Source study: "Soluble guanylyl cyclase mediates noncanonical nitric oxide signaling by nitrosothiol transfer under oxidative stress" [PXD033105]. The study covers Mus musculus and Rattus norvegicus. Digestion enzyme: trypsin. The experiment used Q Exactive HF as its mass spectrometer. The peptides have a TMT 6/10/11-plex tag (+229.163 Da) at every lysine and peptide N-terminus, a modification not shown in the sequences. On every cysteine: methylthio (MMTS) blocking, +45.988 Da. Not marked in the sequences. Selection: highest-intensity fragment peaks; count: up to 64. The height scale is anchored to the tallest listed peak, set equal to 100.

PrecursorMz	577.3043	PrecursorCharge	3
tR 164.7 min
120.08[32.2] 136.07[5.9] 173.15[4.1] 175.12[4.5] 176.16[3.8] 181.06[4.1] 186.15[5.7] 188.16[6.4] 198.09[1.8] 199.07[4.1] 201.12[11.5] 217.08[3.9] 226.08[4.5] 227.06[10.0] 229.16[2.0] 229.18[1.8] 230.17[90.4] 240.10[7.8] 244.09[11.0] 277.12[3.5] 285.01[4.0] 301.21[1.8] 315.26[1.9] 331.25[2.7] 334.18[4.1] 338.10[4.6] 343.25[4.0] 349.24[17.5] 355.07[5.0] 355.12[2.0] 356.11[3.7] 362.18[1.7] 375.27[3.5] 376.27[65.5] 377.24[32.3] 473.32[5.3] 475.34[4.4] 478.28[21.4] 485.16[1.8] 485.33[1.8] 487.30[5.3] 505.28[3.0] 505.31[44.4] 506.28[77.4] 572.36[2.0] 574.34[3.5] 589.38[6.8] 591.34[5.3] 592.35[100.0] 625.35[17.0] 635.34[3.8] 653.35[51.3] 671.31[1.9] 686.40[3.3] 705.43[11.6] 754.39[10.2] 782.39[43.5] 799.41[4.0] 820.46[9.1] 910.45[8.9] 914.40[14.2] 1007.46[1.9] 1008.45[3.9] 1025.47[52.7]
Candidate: FEFEQDLSEK (confidence 99%)
Modified residues: only the fixed ones | Calculated monoisotopic mass: 1728.8976 Da | Precursor mass error: -3.8 ppm | Matched intensity: 83% | Cleavages seen: 9 of 9 | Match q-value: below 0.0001 | Protein match: MICOS complex subunit Mic60 (Immt, Q3KR86) | Position in protein: 459-468
Ion assignments:
y1 376.27
y2 505.31
y3 592.35
y4 705.43
y5 820.46
b1 377.24
b2 506.28
b3 653.35
b4 782.39
b5 910.45
b6 1025.47
y2-18 487.30
y3-18 574.34
b3-18 635.34
b6-18 1007.46
b6-17 1008.45
a1 349.24
a2 478.28
a3 625.35
a4 754.39
internal SE-18 199.07
internal LS 201.12
internal SE 217.08
internal QD 244.09
internal EF 277.12
F immonium 120.08
cleaved tag 230.17